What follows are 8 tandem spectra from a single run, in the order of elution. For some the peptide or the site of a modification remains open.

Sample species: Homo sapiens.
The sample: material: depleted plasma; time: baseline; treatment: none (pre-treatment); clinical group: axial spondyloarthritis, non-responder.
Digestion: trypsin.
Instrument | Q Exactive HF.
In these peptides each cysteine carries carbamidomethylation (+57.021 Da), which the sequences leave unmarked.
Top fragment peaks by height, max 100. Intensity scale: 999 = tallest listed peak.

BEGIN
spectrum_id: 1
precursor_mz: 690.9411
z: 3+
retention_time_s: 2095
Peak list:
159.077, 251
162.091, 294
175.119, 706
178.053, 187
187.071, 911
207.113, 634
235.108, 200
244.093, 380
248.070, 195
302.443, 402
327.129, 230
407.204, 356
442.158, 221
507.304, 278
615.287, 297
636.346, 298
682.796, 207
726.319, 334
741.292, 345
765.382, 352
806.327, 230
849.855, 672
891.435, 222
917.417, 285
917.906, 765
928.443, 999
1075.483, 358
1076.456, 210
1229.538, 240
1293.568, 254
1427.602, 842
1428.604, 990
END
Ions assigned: 159.077: a(2) | 175.119: y(1) | 187.071: b(2) | 244.093: b(3) | 248.070: int SC | 442.158: b(5)-H2O | 507.304: y(4) | 636.346: y(5) | 682.796: y(11)^2+ | 726.319: y(12)^2+ | 765.382: y(6) | 806.327: y(13)^2+ | 849.855: y(14)^2+ | 928.443: y(7) | 1075.483: y(8) | 1293.568: y(10)
Likeliest peptide: ADGESCSASMM(+15.99)YQ(+0.98)EGKFR (very likely); alternatively ADGESCSASM(+15.99)MYQ(+0.98)EGKFR (long shot)
Taxon: Homo sapiens | Order taken from the database: A1-D2, S9-M10, G15-F17

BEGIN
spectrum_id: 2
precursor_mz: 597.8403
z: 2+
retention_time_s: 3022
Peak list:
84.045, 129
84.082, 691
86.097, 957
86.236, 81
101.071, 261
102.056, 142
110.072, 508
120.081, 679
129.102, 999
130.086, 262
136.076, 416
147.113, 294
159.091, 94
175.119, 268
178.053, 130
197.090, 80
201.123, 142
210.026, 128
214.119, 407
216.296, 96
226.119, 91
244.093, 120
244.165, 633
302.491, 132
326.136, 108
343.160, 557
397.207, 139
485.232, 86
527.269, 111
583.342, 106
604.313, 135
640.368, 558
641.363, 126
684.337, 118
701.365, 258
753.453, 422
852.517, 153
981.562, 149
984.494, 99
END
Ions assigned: 84.045: immonium E-H2O | 84.082: immonium K-NH3 | 86.097: immonium L/I | 102.056: immonium E | 129.102: y(1)-H2O | 130.086: y(1)-NH3 | 147.113: y(1) | 197.090: b(2)-NH3 | 214.119: b(2) | 244.093: int NE | 244.165: y(2) | 326.136: b(3)-NH3 | 343.160: b(3) | 397.207: int LGPE | 583.342: y(5) | 640.368: y(6) | 753.453: y(7) | 852.517: y(8) | 981.562: y(9)
Likeliest peptide: VNEVLGPELPK (near certain)
Taxon: Homo sapiens | Order taken from the database: V1-N2, P7-L9

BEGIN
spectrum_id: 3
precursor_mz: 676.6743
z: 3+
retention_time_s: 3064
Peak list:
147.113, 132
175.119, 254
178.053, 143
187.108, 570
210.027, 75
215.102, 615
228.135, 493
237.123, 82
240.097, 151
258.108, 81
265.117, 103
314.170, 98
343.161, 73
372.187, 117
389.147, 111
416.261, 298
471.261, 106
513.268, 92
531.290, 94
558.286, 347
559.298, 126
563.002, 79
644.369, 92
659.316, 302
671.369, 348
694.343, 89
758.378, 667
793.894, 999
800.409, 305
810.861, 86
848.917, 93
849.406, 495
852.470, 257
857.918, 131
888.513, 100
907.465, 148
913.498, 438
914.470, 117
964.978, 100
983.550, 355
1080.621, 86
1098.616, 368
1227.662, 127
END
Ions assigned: 147.113: y(1) | 187.108: a(2) | 215.102: b(2) | 228.135: int VQ | 314.170: b(3) | 343.161: int DVQ | 372.187: y(4) | 471.261: y(5) | 513.268: b(5) | 558.286: y(6) | 671.369: y(7) | 694.343: y(13)^2+ | 758.378: y(15)^2+ | 793.894: y(16)^2+ | 800.409: y(8) | 848.917: y(17)-H2O^2+ | 849.406: y(17)-NH3^2+ | 857.918: y(17)^2+ | 907.465: y(18)^2+ | 913.498: y(9) | 964.978: y(19)^2+ | 1080.621: y(11)-H2O | 1098.616: y(11) | 1227.662: y(12)
Likeliest peptide: VDVQAGACEGKLELSVD(-18.01)GAK (very likely)
Order taken from the database: G6-A7, G10-K11, D17-A19

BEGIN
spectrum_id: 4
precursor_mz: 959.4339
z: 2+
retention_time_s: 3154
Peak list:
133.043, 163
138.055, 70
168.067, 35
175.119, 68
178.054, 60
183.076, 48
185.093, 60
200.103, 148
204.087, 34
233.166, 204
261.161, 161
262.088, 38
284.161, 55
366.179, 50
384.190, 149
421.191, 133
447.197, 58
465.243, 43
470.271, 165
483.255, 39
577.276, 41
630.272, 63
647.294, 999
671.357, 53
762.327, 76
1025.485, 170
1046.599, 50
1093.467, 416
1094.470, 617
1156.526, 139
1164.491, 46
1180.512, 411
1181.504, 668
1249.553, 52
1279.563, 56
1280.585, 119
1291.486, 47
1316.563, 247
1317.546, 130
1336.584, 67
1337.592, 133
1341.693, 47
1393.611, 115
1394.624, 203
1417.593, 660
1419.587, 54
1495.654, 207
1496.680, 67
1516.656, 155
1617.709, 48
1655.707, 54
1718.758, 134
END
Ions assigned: 133.043: immonium C(cam) | 175.119: y(1) | 183.076: b(2)-NH3 | 200.103: b(2) | 384.190: b(4)-H2O | 470.271: y(4) | 483.255: b(5)-H2O | 1025.485: y(9) | 1156.526: y(10) | 1316.563: y(11) | 1417.593: y(12) | 1516.656: y(13) | 1617.709: y(14) | 1718.758: y(15)
Likeliest peptide: AQTTVTCMENGWS(-18.01)PTPR (toss-up); alternatively AQTTVTCME(-18.01)NGWSPTPR (toss-up)
Taxon: Homo sapiens

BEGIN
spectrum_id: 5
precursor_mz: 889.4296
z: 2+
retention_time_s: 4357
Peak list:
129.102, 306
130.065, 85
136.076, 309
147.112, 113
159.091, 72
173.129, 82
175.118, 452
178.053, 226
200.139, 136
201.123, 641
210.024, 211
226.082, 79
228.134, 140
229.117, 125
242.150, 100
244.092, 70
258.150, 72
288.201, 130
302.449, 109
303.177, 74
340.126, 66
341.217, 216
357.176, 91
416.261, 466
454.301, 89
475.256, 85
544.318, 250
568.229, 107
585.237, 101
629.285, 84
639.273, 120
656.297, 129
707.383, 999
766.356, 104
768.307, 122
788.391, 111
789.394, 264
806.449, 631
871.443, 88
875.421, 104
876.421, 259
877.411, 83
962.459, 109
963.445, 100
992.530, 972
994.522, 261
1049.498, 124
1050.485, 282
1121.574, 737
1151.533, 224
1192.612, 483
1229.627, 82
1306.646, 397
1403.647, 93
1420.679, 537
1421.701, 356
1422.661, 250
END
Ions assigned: 136.076: immonium Y | 159.091: immonium W | 175.118: y(1) | 200.139: a(2) | 228.134: b(2) | 242.150: int GAI | 244.092: int Q(+0.98)N | 288.201: y(2) | 357.176: b(3) | 416.261: y(4) | 544.318: y(5) | 568.229: b(5)-NH3 | 639.273: b(6)-NH3 | 656.297: b(6) | 707.383: y(6) | 766.356: y(13)-H2O^2+ | 768.307: b(7)-NH3 | 806.449: y(7) | 992.530: y(8) | 1121.574: y(9) | 1192.612: y(10) | 1306.646: y(11) | 1403.647: y(12)-NH3 | 1420.679: y(12)
Likeliest peptide: NLQ(+0.98)NNAEWVYQGAIR selected as M+1 (toss-up); alternatively N(+0.98)LQN(+0.98)NAEWVYQGAIR (long shot); alternatively NLQN(+0.98)NAEWVYQGAIR selected as M+1 (long shot)
Taxon: Homo sapiens

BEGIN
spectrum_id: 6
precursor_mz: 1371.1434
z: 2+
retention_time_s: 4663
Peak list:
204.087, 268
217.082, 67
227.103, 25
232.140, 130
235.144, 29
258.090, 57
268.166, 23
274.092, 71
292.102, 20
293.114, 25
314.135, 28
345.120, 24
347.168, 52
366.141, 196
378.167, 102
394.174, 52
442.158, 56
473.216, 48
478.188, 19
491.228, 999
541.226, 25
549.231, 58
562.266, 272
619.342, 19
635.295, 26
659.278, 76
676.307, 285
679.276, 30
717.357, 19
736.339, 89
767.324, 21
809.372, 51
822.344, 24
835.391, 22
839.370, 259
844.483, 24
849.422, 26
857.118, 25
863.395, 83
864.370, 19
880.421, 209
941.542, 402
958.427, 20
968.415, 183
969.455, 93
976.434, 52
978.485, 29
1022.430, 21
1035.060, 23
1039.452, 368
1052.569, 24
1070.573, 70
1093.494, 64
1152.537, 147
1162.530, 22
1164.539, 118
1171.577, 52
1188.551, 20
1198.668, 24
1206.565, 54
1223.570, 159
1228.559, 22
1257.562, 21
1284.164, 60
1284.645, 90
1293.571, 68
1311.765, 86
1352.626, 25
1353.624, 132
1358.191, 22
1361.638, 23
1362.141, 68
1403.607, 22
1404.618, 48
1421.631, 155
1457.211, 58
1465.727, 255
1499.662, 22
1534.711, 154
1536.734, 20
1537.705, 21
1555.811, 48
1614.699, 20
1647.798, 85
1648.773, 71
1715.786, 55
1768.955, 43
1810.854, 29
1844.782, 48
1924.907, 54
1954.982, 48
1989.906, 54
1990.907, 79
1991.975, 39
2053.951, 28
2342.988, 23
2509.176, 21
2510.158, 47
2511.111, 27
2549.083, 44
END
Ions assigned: 232.140: y(2) | 268.166: b(3)-H2O | 347.168: y(3) | 635.295: y(5) | 736.339: y(6) | 849.422: y(7) | 1093.494: b(9) | 1162.530: y(19)-H2O^2+ | 1164.539: y(10) | 1188.551: b(10)-H2O | 1206.565: b(10) | 1293.571: y(11) | 1361.638: prec-H2O^2+ | 1362.141: prec-NH3^2+ | 1403.607: y(12)-H2O | 1404.618: y(12)-NH3 | 1421.631: y(12) | 1534.711: y(13) | 1647.798: y(14) | 1810.854: y(15) | 1924.907: y(16) | 2053.951: y(17) | 2509.176: b(21) | 2510.158: b(21) iso1
Likeliest peptide: VSVLCQENYLIQEGEEITCKDGR selected as M+1 (very likely); alternatively VSVLCQ(+0.98)ENYLIQEGEEITCKDGR (long shot)
Taxon: Homo sapiens | Order taken from the database: V1-Q6, G14-E16, C19-K20, G22-R23

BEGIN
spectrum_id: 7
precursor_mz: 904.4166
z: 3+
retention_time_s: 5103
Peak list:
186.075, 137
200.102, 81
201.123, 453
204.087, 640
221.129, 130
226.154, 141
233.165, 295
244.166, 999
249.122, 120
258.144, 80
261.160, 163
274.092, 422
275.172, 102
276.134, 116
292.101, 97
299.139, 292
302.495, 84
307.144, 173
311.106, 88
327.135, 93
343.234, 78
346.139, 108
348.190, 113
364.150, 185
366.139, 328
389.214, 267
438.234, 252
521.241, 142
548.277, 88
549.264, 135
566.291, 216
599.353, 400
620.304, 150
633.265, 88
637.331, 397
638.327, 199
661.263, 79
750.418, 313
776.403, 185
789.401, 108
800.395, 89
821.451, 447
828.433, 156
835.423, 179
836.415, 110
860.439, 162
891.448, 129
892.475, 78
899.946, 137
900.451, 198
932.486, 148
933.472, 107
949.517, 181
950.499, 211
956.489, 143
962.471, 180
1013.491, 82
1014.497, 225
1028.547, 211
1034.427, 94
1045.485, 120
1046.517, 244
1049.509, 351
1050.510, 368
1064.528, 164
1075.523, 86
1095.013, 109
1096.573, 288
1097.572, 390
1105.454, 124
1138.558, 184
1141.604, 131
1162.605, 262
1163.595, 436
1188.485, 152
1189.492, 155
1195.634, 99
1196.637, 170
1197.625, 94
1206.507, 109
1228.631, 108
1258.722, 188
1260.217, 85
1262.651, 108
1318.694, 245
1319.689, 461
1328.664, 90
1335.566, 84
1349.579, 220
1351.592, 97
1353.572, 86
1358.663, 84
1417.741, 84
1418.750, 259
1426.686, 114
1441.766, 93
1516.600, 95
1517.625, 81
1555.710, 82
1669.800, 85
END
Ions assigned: 258.144: y(2)-NH3 | 275.172: y(2) | 299.139: a(2) | 327.135: b(2) | 366.139: b(3)-H2O | 438.234: y(3) | 549.264: y(4)-NH3 | 566.291: y(4) | 620.304: y(5)-NH3 | 633.265: a(6) | 637.331: y(5) | 661.263: b(6) | 750.418: y(6) | 821.451: y(7) | 932.486: y(8)-NH3 | 949.517: y(8) | 1034.427: b(10) | 1096.573: y(9) | 1097.572: y(9) iso1 | 1105.454: b(11) | 1188.485: b(12)-H2O | 1189.492: b(12)-NH3 | 1195.634: y(10) | 1206.507: b(12) | 1335.566: b(13)-H2O | 1353.572: b(13) | 1358.663: y(11) | 1516.600: b(14)
Likeliest peptide: YYGGGYGSTQATFM(+31.99)VFQALAQYQK (very likely)
Order taken from the database: G3-Y6, G7-Q10, Q23-K24

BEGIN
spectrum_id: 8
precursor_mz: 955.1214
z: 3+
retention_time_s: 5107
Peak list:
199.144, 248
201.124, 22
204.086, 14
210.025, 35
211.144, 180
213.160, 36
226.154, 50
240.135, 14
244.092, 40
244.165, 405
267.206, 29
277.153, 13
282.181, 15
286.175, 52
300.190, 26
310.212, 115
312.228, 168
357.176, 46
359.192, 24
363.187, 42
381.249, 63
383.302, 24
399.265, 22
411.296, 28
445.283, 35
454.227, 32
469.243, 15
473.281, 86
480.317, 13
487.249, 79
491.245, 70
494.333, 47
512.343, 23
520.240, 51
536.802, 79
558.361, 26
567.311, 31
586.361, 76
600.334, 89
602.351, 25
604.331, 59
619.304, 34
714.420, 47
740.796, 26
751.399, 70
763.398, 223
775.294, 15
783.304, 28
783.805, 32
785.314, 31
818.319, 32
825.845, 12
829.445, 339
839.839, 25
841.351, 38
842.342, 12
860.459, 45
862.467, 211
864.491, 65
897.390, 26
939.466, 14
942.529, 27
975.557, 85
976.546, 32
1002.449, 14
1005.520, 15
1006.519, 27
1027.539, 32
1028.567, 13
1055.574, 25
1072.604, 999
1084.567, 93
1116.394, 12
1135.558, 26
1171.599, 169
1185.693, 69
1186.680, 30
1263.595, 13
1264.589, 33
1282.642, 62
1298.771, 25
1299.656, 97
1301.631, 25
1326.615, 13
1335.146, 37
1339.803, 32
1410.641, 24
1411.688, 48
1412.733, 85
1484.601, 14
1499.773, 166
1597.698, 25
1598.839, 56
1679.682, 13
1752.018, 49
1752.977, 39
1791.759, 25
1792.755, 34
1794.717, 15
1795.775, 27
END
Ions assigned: 199.144: b(2) | 211.144: int PL | 213.160: int LV | 226.154: y(2)-H2O | 244.092: int NE | 244.165: y(2) | 277.153: int YI | 286.175: b(3) | 310.212: int PLV | 357.176: int LNE | 359.192: y(3) | 454.227: int PLNE | 469.243: y(4)-H2O | 487.249: y(4) | 520.240: int YIQD | 536.802: y(9)^2+ | 567.311: int PLNEL | 586.361: int PLVYI | 600.334: y(5) | 714.420: int PLVYIQ | 763.398: y(6) | 783.304: b(13)^2+ | 783.805: b(13)^2+ iso1 | 839.839: b(14)^2+ | 862.467: y(7) | 975.557: y(8) | 1055.574: y(9)-NH3 | 1072.604: y(9) | 1185.693: y(10) | 1298.771: y(11) | 1791.759: b(15) | 1792.755: b(15) iso1
Likeliest peptide: VVSMDENFHPLNELIPLVYIQDPK with an iron(III) ion in place of three protons (+52.911 Da) (unlocalised) (very likely)
Taxon: Homo sapiens